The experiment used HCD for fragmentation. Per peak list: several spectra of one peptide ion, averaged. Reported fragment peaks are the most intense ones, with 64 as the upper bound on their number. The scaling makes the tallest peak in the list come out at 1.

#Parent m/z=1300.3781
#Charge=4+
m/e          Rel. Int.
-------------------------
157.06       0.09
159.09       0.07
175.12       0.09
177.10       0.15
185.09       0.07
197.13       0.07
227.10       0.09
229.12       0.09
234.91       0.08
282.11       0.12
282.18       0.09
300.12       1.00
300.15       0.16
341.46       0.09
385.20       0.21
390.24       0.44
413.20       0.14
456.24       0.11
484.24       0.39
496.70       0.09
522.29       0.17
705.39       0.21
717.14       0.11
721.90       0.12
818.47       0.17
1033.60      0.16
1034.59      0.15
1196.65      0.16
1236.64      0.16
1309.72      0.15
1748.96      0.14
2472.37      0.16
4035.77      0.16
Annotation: 175.12 is y1 +R; 390.24 is y3 +KS; 705.39 is y6 +TVD; 818.47 is y7 +L; 1033.60 is y9 +SK; 1196.65 is y10 +Y; 1309.72 is y11 +L; 177.10 is a2; 282.11 is PSD-H2O internal; 300.12 is PSD internal; 300.15 is DIA internal; 413.20 is PSDI internal; 484.24 is PSDIA internal; 522.29 is PPVLD internal; 159.09 is immonium W; 1034.59 is y9 isotope
ID: GFYPSDIAVEWESNGQPENNYKTTPPVLDSDGSFFLYSKLTVDKSR [0.60] / anything else [0.40]